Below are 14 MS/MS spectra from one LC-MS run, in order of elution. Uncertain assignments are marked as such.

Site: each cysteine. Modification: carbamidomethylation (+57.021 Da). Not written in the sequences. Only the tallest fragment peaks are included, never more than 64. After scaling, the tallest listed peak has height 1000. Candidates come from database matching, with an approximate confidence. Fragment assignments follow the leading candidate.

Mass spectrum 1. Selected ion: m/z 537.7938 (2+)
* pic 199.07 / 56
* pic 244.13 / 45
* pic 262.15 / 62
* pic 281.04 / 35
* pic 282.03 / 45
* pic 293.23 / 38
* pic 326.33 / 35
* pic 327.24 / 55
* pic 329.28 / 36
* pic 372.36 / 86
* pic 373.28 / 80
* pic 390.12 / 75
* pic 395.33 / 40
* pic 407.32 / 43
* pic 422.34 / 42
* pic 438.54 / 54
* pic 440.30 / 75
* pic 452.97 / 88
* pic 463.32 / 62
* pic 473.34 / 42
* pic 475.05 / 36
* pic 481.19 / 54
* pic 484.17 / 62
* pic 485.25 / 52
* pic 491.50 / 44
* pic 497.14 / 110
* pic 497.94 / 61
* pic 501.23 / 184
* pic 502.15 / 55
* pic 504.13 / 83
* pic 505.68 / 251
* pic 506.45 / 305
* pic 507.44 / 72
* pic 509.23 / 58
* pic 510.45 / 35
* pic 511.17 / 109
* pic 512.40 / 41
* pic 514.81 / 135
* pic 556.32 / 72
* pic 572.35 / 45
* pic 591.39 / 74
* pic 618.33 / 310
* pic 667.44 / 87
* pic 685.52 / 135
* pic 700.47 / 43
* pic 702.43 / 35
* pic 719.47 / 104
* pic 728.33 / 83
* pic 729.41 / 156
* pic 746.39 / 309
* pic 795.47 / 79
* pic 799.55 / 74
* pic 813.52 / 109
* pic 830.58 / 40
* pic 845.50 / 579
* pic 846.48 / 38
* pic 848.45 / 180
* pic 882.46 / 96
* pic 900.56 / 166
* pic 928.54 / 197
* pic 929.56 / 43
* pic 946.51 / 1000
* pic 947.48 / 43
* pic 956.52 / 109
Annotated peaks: 244.13 = y2-H2O, 262.15 = y2, 329.28 = b3, 390.12 = y3, 440.30 = b4-NH3, 501.23 = y4-H2O, 502.15 = y4-H2O isotope, 556.32 = b5, 618.33 = y5, 667.44 = b6-H2O, 685.52 = b6, 728.33 = y6-H2O, 729.41 = y6-NH3, 746.39 = y6, 795.47 = b7-H2O, 813.52 = b7, 845.50 = y7, 846.48 = y7 isotope, 900.56 = a8, 928.54 = b8, 946.51 = y8, 947.48 = y8 isotope
Candidates:
* KTVQVEQS[+27.9949]K, 90%
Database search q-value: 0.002; Measured neutral mass: 1073.573 Da; Order not fixed by the main ion series: none

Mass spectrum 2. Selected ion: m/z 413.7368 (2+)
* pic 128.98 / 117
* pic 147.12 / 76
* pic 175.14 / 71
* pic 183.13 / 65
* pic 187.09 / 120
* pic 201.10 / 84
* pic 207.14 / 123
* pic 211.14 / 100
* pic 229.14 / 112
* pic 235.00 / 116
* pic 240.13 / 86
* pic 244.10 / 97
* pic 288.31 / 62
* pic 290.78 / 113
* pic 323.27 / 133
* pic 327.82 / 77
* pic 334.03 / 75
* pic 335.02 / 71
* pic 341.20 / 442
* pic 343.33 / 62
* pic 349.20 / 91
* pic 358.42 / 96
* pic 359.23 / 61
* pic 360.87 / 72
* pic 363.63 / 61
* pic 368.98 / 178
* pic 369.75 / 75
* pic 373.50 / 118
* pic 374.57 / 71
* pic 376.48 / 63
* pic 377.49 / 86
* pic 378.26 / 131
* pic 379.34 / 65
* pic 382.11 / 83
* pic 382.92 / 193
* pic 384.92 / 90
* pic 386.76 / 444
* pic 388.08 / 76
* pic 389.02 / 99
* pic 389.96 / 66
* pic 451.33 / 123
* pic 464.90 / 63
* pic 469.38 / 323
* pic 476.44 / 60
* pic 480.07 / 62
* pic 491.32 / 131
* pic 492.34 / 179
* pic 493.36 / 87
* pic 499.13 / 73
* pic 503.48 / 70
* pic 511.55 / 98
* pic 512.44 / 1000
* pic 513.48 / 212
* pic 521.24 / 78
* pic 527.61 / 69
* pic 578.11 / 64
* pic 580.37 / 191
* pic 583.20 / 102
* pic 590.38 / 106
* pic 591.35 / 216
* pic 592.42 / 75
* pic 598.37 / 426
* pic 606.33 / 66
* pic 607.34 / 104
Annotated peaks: 147.12 = y1, 201.10 = a2, 211.14 = b2-H2O, 229.14 = b2, 244.10 = y2, 341.20 = y3, 349.20 = y6++, 469.38 = y4, 580.37 = y5-H2O, 598.37 = y5
Candidates:
* [+27.9949]-TVEKPPK, 70%
* T[+27.9949]VEKPPK, 20%
These differ only in where the modification sits.
Measured neutral mass: 825.459 Da

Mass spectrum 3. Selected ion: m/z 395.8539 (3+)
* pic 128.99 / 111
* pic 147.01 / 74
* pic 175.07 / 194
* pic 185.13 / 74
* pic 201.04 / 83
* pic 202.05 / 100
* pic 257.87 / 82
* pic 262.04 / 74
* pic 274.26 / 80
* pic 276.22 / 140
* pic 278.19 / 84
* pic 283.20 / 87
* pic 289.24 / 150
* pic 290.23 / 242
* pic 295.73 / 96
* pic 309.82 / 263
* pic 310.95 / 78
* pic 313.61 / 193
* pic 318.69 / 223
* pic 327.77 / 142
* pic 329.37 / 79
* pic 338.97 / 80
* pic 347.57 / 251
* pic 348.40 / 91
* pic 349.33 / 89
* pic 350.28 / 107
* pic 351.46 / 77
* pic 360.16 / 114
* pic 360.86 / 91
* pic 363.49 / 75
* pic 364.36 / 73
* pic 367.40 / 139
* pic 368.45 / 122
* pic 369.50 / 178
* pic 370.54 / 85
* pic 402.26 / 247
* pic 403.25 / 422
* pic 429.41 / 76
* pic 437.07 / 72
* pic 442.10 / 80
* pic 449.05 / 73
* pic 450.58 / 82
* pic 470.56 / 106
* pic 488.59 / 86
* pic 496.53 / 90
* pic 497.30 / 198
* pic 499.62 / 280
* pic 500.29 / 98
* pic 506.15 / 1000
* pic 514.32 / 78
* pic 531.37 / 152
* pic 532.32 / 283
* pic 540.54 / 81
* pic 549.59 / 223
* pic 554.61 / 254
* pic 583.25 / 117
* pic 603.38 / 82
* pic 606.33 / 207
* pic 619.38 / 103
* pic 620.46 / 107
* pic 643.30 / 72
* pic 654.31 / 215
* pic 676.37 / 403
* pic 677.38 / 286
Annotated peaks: 147.01 = a2, 175.07 = b2 or y1, 290.23 = y2, 327.77 = b7++, 402.26 = y7++, 403.25 = y3, 506.15 = b10++ or y9++, 514.32 = y4-H2O, 532.32 = y4, 583.25 = b6, 603.38 = y5, 654.31 = b7
Candidates:
* SSAHEAAELN[+0.9840]R, 95%
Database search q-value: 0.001; Species: Rattus norvegicus; Measured neutral mass: 1184.540 Da; Order not fixed by the main ion series: S1-H4, E5-A6, N10-R11

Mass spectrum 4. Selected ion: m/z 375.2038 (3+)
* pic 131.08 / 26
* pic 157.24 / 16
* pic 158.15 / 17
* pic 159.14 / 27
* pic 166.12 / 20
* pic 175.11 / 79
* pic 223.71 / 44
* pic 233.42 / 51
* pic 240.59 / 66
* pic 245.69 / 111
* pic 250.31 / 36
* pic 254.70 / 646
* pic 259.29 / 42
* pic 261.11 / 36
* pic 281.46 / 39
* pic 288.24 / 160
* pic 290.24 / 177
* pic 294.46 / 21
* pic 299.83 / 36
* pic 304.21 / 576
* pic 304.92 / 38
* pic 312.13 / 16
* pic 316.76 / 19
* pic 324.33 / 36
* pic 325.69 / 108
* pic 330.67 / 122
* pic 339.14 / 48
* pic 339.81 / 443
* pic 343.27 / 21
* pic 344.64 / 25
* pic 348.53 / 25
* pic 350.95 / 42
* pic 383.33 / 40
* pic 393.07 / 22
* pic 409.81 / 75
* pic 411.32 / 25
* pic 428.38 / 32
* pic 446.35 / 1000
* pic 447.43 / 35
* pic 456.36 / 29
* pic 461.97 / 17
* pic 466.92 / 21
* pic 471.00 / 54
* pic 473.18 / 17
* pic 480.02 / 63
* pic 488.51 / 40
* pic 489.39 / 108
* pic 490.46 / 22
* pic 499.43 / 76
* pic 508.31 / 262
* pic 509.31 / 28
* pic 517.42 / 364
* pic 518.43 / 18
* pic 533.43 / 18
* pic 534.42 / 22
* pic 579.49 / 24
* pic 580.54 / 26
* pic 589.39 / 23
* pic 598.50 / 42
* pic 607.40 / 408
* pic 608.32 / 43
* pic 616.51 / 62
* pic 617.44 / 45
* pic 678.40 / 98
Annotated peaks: 166.12 = b1, 175.11 = y1, 245.69 = b4-H2O++, 254.70 = b4++, 259.29 = y5++, 288.24 = y2, 304.21 = b5++ or b2-H2O, 330.67 = b6-H2O++, 339.81 = b6++, 428.38 = y4-H2O, 446.35 = y4, 447.43 = y4 isotope, 508.31 = b4, 509.31 = b4 isotope, 517.42 = y5, 518.43 = y5 isotope, 589.39 = b5-H2O, 607.40 = b5, 608.32 = b5 isotope, 616.51 = y6, 678.40 = b6
Candidates:
* [+27.9949]-HRADVASALR, 90%
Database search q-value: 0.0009; Measured neutral mass: 1122.590 Da; Order not fixed by the main ion series: R2-D4, S7-A8

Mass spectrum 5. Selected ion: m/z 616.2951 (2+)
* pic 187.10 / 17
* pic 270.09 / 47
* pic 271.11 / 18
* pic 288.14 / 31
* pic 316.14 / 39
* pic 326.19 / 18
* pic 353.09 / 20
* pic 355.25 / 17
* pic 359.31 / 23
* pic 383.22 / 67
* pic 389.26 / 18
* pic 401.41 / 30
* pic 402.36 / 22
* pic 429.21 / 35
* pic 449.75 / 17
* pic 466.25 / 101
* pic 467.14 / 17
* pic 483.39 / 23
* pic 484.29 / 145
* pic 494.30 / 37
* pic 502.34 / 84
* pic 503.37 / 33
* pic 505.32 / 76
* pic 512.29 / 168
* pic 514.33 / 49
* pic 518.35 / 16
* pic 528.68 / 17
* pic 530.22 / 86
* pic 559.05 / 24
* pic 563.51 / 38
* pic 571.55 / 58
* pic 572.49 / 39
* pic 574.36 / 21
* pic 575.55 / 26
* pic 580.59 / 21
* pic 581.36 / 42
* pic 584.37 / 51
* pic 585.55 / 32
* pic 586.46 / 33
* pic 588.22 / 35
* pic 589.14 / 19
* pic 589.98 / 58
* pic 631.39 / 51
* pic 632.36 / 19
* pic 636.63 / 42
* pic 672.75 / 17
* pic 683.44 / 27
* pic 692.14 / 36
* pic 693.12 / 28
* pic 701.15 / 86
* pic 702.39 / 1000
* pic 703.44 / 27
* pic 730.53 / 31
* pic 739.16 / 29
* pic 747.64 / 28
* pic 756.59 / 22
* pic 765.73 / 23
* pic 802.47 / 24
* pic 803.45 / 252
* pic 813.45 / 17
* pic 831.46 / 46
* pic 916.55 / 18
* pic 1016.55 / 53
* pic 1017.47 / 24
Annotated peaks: 270.09 = b3-H2O, 288.14 = b3, 383.22 = b4-H2O, 389.26 = y3, 401.41 = b4, 502.34 = a5, 512.29 = b5-H2O, 530.22 = b5, 588.22 = y5-NH3, 702.39 = y6, 703.44 = y6 isotope, 831.46 = y7
Candidates:
* ADTLT[+27.9949]PSEVDR, 55%
* [+27.9949]-ADTLTPSEVDR, 20%
* ADT[+27.9949]LTPSEVDR, 10%
* another sequence or form, 15%
These differ only in where the modification sits.
Measured neutral mass: 1230.576 Da

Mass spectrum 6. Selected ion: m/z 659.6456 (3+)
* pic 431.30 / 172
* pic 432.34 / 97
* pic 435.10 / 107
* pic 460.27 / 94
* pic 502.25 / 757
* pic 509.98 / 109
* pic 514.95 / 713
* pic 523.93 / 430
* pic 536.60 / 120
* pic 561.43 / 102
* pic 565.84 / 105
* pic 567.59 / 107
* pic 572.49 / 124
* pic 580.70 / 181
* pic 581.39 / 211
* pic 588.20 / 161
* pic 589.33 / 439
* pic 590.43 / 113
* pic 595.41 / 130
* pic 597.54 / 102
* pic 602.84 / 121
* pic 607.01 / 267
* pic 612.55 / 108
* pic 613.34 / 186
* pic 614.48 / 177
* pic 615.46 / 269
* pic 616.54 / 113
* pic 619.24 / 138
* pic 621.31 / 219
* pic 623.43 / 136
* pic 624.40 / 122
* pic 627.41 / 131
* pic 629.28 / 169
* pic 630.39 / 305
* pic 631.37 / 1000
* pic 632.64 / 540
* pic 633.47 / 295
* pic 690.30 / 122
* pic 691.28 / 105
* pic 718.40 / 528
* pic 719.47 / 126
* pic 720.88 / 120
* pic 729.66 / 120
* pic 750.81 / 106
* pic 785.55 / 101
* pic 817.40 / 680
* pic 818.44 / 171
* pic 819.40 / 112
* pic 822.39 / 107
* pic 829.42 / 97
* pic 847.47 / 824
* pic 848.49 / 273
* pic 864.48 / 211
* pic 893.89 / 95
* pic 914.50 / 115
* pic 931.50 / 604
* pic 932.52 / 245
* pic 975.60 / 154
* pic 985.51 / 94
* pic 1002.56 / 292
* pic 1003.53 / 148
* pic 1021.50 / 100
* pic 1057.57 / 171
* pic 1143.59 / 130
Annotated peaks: 431.30 = y3, 460.27 = b3, 502.25 = y4, 514.95 = b8-H2O++, 523.93 = b8++, 565.84 = y9++, 589.33 = b4, 590.43 = b4 isotope, 613.34 = y5-H2O, 630.39 = y10++, 631.37 = y5, 718.40 = b5, 719.47 = b5 isotope, 817.40 = y6, 818.44 = y6 isotope, 847.47 = b6, 848.49 = b6 isotope, 931.50 = y7, 932.52 = y7 isotope, 975.60 = b7, 1002.56 = y8, 1003.53 = y8 isotope
Candidates:
* [+27.9949]-RQFEEEKANWEAQQR, 80%
* another sequence or form, 20%
Measured neutral mass: 1975.915 Da

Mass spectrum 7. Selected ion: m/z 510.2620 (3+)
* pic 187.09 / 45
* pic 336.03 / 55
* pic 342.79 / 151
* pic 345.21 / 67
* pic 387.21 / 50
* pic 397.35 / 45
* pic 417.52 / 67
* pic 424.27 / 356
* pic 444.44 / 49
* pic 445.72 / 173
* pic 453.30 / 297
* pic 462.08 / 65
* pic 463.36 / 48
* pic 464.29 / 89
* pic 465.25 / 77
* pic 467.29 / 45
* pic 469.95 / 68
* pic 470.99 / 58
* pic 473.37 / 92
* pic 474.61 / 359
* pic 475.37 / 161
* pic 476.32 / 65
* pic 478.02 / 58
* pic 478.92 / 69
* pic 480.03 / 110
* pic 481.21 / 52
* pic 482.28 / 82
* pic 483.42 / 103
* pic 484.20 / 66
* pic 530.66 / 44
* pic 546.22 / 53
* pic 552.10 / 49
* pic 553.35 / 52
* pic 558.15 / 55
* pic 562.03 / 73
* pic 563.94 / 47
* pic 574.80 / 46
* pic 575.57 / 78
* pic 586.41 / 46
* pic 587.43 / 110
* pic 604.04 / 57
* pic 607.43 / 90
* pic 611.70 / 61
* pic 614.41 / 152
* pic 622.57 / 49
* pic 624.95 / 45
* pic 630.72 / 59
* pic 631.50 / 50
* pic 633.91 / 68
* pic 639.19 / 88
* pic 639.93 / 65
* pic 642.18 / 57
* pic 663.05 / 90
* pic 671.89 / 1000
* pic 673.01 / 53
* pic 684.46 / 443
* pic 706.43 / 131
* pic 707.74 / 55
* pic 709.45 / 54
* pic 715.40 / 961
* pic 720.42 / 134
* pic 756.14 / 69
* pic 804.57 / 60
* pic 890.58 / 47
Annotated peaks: 187.09 = b2, 397.35 = y6++, 445.72 = y7++, 474.61 = b9-H2O++ or b9-NH3++, 483.42 = b9++, 563.94 = y9++, 614.41 = y10++, 639.19 = b6, 663.05 = y11-H2O++, 671.89 = y11++, 706.43 = y12-H2O++, 715.40 = y12++, 890.58 = y7
Candidates:
* VSDTVHPNN[+0.9840]YLIR, 50%
* VSDTVHPN[+0.9840]NYLIR, 40%
These differ only in where the modification sits.
Species: Rattus norvegicus; Measured neutral mass: 1527.764 Da

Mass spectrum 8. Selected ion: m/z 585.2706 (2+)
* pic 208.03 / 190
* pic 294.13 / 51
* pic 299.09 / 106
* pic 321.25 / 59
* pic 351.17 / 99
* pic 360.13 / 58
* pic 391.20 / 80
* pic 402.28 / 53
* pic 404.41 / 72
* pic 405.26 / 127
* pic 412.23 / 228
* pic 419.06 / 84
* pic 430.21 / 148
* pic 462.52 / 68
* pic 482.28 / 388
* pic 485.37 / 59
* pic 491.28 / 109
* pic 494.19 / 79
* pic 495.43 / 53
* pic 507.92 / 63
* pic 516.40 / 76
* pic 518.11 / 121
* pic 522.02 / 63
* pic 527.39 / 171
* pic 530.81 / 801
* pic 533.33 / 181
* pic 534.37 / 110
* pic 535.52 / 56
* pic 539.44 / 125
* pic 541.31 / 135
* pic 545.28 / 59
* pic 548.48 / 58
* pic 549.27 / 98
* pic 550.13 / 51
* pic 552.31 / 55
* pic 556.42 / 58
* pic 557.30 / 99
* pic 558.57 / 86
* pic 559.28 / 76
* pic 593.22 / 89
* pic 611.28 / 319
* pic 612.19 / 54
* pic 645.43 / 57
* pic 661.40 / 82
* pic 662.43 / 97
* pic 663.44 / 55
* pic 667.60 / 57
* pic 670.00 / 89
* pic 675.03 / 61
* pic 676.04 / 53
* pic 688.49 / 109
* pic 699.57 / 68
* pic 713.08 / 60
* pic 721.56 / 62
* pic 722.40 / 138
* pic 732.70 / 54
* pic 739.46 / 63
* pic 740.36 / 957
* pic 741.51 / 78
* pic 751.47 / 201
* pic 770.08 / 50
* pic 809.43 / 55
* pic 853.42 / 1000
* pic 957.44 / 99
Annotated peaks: 294.13 = y2, 299.09 = b2-H2O, 351.17 = y3, 402.28 = a3, 412.23 = b3-H2O, 430.21 = b3, 482.28 = y4, 491.28 = y8++, 541.31 = b4-H2O, 559.28 = b4, 611.28 = y5, 612.19 = y5 isotope, 722.40 = y6-H2O, 740.36 = y6, 741.51 = y6 isotope, 853.42 = y7
Candidates:
* [+27.9949]-CKLEEMGFK, 85%
* another sequence or form, 15%
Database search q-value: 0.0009; Measured neutral mass: 1168.527 Da; Order not fixed by the main ion series: F8-K9

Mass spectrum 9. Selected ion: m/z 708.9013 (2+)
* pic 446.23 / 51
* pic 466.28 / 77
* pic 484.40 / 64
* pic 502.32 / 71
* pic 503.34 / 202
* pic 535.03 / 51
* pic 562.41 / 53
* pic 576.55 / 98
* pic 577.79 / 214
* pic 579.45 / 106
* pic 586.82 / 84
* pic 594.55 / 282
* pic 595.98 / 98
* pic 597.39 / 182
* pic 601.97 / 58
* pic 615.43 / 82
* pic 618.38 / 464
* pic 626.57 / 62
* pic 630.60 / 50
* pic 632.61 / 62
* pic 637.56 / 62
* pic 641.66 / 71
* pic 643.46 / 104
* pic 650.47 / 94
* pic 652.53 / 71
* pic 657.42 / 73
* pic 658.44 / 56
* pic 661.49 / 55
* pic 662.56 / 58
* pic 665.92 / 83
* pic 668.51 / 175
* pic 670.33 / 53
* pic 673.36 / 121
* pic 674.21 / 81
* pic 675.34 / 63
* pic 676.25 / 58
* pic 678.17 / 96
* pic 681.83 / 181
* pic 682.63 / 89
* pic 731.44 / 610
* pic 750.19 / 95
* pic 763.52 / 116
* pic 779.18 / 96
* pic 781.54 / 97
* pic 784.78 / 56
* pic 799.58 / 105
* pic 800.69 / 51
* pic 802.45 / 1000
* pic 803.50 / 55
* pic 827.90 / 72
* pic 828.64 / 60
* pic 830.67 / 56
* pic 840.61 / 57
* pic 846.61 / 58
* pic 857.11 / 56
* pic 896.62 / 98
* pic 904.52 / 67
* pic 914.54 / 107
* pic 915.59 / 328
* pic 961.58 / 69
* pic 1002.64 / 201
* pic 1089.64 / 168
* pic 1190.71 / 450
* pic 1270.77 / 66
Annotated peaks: 446.23 = y4, 484.40 = b5-H2O, 502.32 = b5, 503.34 = y5, 595.98 = y12++, 597.39 = b6-H2O, 615.43 = b6, 618.38 = y6, 643.46 = y13-H2O++, 652.53 = y13++, 668.51 = b7-H2O, 731.44 = y7, 781.54 = b8-H2O, 799.58 = b8, 800.69 = b8 isotope, 802.45 = y8, 803.50 = y8 isotope, 896.62 = b9-H2O, 914.54 = b9, 915.59 = y9, 1002.64 = y10, 1089.64 = y11, 1190.71 = y12, 1270.77 = b13
Candidates:
* ILTSSLALN[+0.9840]GDLAK, 99%
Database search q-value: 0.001; Species: Rattus norvegicus; Measured neutral mass: 1415.788 Da; Order not fixed by the main ion series: D11-A13

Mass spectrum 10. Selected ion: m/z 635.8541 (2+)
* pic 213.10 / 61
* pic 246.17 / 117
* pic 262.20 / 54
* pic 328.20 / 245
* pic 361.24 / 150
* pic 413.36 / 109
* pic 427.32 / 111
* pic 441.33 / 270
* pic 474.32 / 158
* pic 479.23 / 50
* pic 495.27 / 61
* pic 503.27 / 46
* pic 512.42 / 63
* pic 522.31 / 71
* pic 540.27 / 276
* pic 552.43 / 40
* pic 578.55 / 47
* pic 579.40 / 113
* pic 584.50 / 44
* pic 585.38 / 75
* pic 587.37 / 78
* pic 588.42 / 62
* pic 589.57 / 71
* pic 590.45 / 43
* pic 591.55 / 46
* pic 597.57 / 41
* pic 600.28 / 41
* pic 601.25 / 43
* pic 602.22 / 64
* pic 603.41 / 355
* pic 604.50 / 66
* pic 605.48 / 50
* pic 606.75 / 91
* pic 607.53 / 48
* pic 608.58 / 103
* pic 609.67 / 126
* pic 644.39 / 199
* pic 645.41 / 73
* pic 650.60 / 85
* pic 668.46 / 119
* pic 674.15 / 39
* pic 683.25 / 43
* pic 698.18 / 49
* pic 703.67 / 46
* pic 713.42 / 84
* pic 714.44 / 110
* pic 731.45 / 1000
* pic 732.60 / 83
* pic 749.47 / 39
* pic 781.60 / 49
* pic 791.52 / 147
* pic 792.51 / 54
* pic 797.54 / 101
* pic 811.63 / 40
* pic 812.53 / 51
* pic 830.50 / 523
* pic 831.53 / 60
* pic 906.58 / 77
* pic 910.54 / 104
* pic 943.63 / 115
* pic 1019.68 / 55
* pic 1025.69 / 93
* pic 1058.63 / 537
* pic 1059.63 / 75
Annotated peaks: 262.20 = y2, 328.20 = b3, 361.24 = y3, 427.32 = b4, 474.32 = y4, 512.42 = a5, 522.31 = b5-H2O, 540.27 = b5, 585.38 = y5-H2O, 603.41 = y5, 604.50 = y5 isotope, 668.46 = b6, 713.42 = y6-H2O, 714.44 = y6-NH3, 731.45 = y6, 732.60 = y6 isotope, 797.54 = b7, 910.54 = b8, 943.63 = y8
Candidates:
* [+27.9949]-NGKVIQEIVDK, 55%
* NGK[+27.9949]VIQEIVDK, 20%
* [+27.9949]-NGKIVQEIVDK, 10%
* another sequence or form, 15%
Measured neutral mass: 1269.694 Da

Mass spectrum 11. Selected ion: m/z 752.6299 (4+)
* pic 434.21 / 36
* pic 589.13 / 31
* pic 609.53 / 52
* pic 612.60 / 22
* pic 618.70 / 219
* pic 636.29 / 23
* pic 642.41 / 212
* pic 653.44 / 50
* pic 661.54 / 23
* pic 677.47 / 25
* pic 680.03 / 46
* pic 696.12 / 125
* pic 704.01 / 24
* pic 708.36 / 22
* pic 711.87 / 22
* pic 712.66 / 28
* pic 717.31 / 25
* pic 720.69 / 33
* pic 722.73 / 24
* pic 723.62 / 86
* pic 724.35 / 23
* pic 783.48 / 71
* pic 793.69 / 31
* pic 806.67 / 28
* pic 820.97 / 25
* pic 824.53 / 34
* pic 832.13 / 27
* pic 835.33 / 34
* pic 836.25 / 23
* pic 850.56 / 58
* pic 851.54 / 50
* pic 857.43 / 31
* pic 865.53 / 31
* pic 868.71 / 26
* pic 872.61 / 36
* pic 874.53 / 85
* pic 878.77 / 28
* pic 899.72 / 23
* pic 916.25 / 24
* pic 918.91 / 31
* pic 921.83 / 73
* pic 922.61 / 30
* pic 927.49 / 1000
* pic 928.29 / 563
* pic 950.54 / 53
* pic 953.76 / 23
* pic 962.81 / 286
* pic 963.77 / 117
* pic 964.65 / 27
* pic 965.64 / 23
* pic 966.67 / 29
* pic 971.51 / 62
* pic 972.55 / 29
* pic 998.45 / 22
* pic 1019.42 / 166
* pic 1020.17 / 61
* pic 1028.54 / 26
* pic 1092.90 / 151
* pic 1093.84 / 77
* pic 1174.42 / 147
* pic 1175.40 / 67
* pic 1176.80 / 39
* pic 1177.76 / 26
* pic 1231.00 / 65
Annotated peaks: 609.53 = y4, 618.70 = y16+++, 642.41 = y17+++, 824.53 = b6, 874.53 = y22+++, 927.49 = y16++ or y23+++, 962.81 = y17++, 966.67 = y7, 971.51 = b7, 972.55 = b7 isotope, 1019.42 = y18++, 1092.90 = y19++, 1174.42 = y20++, 1176.80 = y9, 1177.76 = y9 isotope
Candidates:
* VQCCLYFIAPSGHGLKPLDIEFMK[+27.9949]R, 70%
* another sequence or form, 30%
Measured neutral mass: 3006.490 Da

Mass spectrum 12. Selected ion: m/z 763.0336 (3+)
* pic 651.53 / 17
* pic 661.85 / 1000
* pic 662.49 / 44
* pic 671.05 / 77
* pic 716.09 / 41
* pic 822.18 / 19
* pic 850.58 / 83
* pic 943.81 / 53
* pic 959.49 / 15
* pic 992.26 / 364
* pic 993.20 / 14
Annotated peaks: 661.85 = y17+++, 850.58 = y15++, 943.81 = y16++, 959.49 = y8, 992.26 = y17++
Candidates:
* [+27.9949]-LYPWGIVEVENPGHCDFVK, 35%
* another sequence or form, 65%
Measured neutral mass: 2286.079 Da

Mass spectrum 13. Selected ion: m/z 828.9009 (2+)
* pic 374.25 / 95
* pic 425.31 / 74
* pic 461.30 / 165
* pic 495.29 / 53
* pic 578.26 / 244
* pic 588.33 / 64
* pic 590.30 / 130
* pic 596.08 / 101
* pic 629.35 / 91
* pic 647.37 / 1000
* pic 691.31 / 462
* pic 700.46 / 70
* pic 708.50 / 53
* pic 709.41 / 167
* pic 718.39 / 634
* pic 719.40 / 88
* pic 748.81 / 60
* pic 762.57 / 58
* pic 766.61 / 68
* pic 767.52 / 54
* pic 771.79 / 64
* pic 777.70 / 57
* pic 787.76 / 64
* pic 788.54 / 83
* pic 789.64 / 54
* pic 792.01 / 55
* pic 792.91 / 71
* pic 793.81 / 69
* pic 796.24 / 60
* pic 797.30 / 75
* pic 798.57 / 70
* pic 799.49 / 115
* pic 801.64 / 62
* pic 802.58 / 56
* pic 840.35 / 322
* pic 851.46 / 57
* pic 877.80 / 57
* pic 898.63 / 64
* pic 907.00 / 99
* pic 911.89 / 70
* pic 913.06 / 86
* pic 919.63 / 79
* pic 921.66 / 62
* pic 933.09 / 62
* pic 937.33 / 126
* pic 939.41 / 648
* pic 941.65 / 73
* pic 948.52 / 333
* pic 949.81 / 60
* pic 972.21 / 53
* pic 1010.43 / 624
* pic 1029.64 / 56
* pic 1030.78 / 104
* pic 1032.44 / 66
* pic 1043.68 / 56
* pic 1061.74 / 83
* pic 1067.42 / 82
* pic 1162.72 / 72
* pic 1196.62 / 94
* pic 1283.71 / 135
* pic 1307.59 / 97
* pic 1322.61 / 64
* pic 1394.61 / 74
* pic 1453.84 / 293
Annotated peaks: 374.25 = y4, 461.30 = y5, 495.29 = b4, 578.26 = b5-H2O, 590.30 = y6, 596.08 = b5, 629.35 = y7-H2O, 647.37 = y7, 691.31 = b6-H2O, 700.46 = y8-H2O, 709.41 = b6, 718.39 = y8, 719.40 = y8 isotope, 799.49 = y9-H2O, 840.35 = b7, 939.41 = b8, 948.52 = y10, 1010.43 = b9, 1043.68 = y11-H2O, 1061.74 = y11, 1067.42 = b10, 1162.72 = y12, 1196.62 = b11, 1283.71 = b12, 1322.61 = b13-H2O, 1453.84 = b14
Candidates:
* [+27.9949]-GFDFTLMVAGESGLGK, 90%
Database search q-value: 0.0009; Measured neutral mass: 1655.787 Da; Order not fixed by the main ion series: G1-F4, G13-L14, G15-K16

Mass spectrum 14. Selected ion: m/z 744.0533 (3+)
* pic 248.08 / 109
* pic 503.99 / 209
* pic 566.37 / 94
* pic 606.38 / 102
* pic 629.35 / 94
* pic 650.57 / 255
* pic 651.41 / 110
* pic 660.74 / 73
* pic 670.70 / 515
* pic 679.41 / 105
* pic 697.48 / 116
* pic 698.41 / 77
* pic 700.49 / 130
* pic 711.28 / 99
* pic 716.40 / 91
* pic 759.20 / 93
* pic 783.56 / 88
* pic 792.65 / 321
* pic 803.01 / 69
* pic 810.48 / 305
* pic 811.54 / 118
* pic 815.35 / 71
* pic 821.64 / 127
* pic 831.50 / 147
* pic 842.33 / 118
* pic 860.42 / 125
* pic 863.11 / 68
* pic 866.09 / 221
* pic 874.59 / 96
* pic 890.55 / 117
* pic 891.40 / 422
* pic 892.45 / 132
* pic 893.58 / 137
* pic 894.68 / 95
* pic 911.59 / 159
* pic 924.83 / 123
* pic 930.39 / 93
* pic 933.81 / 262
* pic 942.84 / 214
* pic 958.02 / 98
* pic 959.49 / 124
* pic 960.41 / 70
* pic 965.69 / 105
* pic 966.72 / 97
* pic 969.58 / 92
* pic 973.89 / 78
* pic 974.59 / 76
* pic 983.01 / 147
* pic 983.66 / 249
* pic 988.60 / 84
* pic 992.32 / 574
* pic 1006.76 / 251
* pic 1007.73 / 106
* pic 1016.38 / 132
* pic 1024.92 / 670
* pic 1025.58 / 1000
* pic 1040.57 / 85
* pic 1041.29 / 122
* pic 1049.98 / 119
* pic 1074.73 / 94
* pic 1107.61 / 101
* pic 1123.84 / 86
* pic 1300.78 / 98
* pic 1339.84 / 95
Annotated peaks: 248.08 = y2, 566.37 = b6-H2O, 670.70 = b13++, 679.41 = b7-H2O, 697.48 = b7, 810.48 = b8, 811.54 = b8 isotope, 891.40 = y9, 892.45 = y9 isotope, 893.58 = b9-H2O, 894.68 = b9-H2O isotope, 911.59 = b9, 942.84 = b19++, 974.59 = y10-H2O, 983.01 = b20-H2O++, 992.32 = y10 or b20++, 1040.57 = b21-H2O++, 1049.98 = b21++, 1107.61 = y11, 1123.84 = b11, 1339.84 = b13
Candidates:
* EGGVQLLLTIVDTPGFGDAVDN, 90%
Measured neutral mass: 2229.138 Da; Order not fixed by the main ion series: E1-L7, I10-V11, D12-T13, P14-A19

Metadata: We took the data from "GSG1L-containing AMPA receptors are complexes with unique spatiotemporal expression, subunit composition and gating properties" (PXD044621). Sample organism: Rattus norvegicus. Experimental condition: material: brain membranes; extract: affinity purified protein complexes, in-gel tryptic digest. The peptides result from digestion with trypsin. Measured on LTQ Orbitrap Elite. Expect fragment mass errors of up to 0.5 m/z.